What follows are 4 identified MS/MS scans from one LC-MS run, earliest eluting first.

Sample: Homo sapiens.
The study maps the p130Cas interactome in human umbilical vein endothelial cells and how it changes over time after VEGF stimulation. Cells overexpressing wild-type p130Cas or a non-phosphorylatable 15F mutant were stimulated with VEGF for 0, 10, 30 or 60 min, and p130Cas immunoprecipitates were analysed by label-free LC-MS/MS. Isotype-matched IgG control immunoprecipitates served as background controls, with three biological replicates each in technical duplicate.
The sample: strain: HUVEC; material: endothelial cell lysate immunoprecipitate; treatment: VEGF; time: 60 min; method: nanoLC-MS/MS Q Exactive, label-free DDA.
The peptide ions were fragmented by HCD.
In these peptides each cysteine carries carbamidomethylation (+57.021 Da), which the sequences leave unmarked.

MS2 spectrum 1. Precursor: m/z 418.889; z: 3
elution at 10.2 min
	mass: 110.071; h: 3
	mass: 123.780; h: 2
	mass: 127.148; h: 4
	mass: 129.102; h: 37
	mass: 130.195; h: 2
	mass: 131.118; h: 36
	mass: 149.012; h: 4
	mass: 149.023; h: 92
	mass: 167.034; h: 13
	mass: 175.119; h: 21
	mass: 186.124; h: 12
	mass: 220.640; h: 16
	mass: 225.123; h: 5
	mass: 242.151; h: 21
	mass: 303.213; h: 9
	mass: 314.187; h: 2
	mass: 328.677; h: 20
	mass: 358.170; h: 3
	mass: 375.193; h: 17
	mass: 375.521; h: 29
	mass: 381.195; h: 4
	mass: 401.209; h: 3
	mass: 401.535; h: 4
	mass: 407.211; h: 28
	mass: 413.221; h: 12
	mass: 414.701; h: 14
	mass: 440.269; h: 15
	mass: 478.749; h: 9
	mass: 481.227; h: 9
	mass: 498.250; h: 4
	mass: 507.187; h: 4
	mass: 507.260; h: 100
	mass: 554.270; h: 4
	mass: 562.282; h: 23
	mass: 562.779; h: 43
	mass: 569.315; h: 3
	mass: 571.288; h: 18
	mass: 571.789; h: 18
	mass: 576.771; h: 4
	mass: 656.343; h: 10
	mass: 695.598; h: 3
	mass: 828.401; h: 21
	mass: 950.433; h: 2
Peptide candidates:
1. LQGKGDSEHKR	99%
Modified residues: none
Formula: C51H87N19O18
Species: Homo sapiens
Neutral mass: 1253.645 Da
What each peak is:
m/z 175.12: y1 +R
m/z 303.21: y2 +K
m/z 440.27: y3 +H
m/z 220.64: y3(2+)
m/z 569.32: y4 +E
m/z 656.34: y5 +S
m/z 328.68: y5(2+)
m/z 828.40: y7 +GD
m/z 414.70: y7(2+)
m/z 478.75: y8(2+) +K
m/z 507.26: y9(2+) +G
m/z 571.29: y10(2+) +Q
m/z 381.20: y10(3+)
m/z 242.15: b2 +LQ
m/z 498.25: y9-H2O(2+)
m/z 562.28: y10-H2O(2+)
m/z 562.78: y10-NH3(2+)
m/z 225.12: b2-NH3
m/z 186.12: internal-GK
m/z 358.17: internal-GKGD
m/z 110.07: H immonium
m/z 571.79: y10(2+) M+1

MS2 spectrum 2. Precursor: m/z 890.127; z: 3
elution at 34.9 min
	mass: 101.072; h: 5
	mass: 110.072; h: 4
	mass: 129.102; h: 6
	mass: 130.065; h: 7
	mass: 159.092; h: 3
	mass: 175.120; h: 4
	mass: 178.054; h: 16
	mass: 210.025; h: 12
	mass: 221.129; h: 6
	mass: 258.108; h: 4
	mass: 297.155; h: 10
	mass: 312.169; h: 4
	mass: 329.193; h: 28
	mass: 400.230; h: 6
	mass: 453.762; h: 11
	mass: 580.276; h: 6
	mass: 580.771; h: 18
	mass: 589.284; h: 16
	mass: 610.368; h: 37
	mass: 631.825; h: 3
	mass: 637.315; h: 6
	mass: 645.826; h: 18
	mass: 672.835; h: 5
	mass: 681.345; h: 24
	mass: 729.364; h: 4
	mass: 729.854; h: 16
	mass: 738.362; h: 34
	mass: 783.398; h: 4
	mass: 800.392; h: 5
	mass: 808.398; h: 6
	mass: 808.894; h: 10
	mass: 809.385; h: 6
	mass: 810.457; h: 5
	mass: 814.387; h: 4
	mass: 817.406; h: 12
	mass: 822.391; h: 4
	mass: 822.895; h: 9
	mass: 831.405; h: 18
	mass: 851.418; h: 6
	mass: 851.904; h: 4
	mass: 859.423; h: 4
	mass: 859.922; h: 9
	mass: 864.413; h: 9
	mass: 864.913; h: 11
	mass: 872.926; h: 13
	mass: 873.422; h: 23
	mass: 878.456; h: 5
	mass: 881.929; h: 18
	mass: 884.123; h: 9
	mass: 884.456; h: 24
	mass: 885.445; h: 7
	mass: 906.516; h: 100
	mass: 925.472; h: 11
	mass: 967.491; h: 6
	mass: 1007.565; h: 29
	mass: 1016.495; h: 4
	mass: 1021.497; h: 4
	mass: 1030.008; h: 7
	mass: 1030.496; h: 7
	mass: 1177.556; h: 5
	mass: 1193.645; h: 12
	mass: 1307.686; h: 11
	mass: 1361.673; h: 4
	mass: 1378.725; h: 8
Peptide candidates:
1. QEVSRPIDHDLANWTPAQPLAPGR	99%
Modified residues: none
Formula: C117H182N36O36
Species: Homo sapiens
Neutral mass: 2667.359 Da
What each peak is:
m/z 175.12: y1 +R
m/z 329.19: y3 +PG
m/z 400.23: y4 +A
m/z 610.37: y6 +PL
m/z 906.52: y9 +PAQ
m/z 453.76: y9(2+)
m/z 1007.57: y10 +T
m/z 1193.65: y11 +W
m/z 1307.69: y12 +N
m/z 1378.73: y13 +A
m/z 258.11: b2 +QE
m/z 925.47: b8
m/z 1177.56: b10 +HD
m/z 589.28: b10(2+)
m/z 645.83: b11(2+) +L
m/z 1361.67: b12 +A
m/z 681.35: b12(2+)
m/z 738.36: b13(2+) +N
m/z 831.41: b14(2+) +W
m/z 881.93: b15(2+) +T
m/z 1030.01: b18(2+) +PAQ
m/z 312.17: y3-NH3
m/z 580.28: b10-H2O(2+)
m/z 580.77: b10-NH3(2+)
m/z 637.32: b11-NH3(2+)
m/z 672.84: b12-NH3(2+)
m/z 729.36: b13-H2O(2+)
m/z 729.85: b13-NH3(2+)
m/z 822.90: b14-NH3(2+)
m/z 872.93: b15-H2O(2+)
m/z 873.42: b15-NH3(2+)
m/z 1021.50: b18-NH3(2+)
m/z 101.07: a1
m/z 884.12: p-H2O(3+)
m/z 884.46: p-NH3(3+)
m/z 297.16: internal-PAQ
m/z 110.07: H immonium
m/z 159.09: W immonium

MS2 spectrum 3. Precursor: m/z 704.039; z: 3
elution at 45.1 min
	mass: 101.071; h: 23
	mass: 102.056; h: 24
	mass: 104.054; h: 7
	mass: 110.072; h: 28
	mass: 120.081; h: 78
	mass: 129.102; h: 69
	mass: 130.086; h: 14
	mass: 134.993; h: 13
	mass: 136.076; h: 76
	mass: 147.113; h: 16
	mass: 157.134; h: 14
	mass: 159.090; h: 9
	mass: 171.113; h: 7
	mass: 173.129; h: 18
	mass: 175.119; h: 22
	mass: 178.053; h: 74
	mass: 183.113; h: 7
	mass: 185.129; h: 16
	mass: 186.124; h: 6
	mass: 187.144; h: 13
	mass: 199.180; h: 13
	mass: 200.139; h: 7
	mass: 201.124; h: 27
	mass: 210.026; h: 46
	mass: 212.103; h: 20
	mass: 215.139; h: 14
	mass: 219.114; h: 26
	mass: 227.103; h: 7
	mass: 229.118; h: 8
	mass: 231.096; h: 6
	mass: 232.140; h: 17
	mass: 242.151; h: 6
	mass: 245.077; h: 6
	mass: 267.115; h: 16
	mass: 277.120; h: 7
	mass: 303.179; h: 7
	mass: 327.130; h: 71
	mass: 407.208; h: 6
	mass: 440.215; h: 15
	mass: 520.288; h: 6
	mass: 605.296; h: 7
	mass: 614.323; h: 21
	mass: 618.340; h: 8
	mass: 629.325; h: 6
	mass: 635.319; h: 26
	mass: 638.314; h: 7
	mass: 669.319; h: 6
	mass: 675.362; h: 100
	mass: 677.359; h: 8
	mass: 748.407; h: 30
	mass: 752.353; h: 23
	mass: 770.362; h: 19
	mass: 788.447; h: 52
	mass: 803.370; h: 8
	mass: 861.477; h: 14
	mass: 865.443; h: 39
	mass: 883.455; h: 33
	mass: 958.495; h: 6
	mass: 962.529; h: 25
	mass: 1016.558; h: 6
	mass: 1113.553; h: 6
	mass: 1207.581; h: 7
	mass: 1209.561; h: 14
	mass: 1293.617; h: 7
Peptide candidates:
1. TTSHELTIPNDLIGCIIGR	99%
Modified residues: only the fixed ones
Formula: C90H152N26O30S
Species: Homo sapiens
Neutral mass: 2109.095 Da
What each peak is:
m/z 175.12: y1 +R
m/z 232.14: y2 +G
m/z 618.34: y5 +CII
m/z 675.36: y6 +G
m/z 788.45: y7 +I
m/z 1016.56: y9 +DL
m/z 614.32: y11(2+) +PN
m/z 669.32: b6
m/z 770.36: b7 +T
m/z 883.46: b8 +I
m/z 1209.56: b11 +PND
m/z 605.30: b11(2+)
m/z 752.35: b7-H2O
m/z 865.44: b8-H2O
m/z 327.13: internal-PND
m/z 440.22: internal-IPND
m/z 102.06: E immonium
m/z 110.07: H immonium

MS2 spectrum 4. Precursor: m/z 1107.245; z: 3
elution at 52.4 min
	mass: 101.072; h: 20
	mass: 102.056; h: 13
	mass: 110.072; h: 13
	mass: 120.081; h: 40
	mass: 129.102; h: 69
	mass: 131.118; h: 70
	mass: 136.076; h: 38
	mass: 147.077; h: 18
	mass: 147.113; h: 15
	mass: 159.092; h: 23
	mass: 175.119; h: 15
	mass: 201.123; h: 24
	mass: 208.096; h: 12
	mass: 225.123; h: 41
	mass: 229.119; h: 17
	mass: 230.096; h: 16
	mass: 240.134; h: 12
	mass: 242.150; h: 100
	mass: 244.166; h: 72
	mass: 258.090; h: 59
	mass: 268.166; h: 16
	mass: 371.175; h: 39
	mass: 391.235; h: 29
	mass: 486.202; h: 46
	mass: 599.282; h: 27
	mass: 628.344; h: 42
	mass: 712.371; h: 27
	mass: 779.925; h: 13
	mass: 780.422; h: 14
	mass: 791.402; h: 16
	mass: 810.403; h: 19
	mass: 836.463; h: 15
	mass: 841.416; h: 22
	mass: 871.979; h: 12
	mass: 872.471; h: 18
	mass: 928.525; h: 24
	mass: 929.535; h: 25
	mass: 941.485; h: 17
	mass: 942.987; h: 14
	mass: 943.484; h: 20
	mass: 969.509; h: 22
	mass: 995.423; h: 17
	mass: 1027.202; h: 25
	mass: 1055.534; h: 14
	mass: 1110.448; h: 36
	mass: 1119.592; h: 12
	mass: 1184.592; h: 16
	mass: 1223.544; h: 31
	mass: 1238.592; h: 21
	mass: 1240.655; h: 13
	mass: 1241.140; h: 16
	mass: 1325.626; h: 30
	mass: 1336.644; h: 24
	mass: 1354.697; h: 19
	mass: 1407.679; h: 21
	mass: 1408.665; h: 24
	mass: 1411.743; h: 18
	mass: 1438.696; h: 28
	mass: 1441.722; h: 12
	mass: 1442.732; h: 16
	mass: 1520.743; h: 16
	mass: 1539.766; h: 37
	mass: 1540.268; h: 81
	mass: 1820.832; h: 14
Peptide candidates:
1. LQPCIDLIEKPAGPPGILALLDEECWFPK	99%
Modified residues: only the fixed ones
Formula: C153H239N35O43S2
Species: Homo sapiens
Neutral mass: 3318.713 Da
What each peak is:
m/z 147.11: y1 +K
m/z 244.17: y2 +P
m/z 391.24: y3 +F
m/z 995.42: y7
m/z 1110.45: y8 +D
m/z 1223.54: y9 +L
m/z 1336.64: y10 +L
m/z 1407.68: y11 +A
m/z 1520.74: y12 +L
m/z 942.99: y16(2+)
m/z 1055.53: y19(2+) +PAG
m/z 1119.59: y20(2+) +K
m/z 1240.66: y22(2+) +IE
m/z 1354.70: y24(2+) +DL
m/z 1539.77: y27(2+) +PCI
m/z 242.15: b2 +LQ
m/z 129.10: y1-H2O
m/z 225.12: b2-NH3
m/z 268.17: internal-PGI
m/z 371.18: internal-PCI
m/z 486.20: internal-PCID
m/z 712.37: internal-PCIDLI
m/z 101.07: Q immonium
m/z 102.06: E immonium
m/z 120.08: F immonium
m/z 159.09: W immonium
m/z 943.48: y16(2+) M+1
m/z 1540.27: y27(2+) M+1